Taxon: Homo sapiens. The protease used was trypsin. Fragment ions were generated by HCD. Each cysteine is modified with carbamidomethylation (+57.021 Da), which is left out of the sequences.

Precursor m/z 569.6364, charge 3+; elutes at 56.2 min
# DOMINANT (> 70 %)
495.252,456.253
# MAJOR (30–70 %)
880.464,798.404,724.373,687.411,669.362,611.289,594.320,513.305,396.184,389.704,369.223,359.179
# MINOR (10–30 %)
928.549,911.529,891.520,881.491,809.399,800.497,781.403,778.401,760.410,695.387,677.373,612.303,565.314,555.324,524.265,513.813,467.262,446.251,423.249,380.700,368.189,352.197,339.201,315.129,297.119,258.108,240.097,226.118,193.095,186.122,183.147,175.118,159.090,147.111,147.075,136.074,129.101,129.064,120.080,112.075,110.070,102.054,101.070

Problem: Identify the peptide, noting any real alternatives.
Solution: [Acetyl]-PAQGVVTTLENVSPPR
Match confidence: confident, 99%

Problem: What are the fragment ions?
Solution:
101.070 Q immonium
102.054 E immonium
112.075 a1
175.118 y1
193.095 b2-H2O
352.197 y3-NH3
368.189 a4
369.223 y3
396.184 b4
456.253 y4
495.252 b5
555.324 y5
594.320 b6
669.362 y6
778.401 b8-H2O
798.404 y7
Likely interfering peptide: LPQISAVLAAR (2+, m/z 569.85): b3 339.201, y7 687.411, y8 800.497, y9 928.549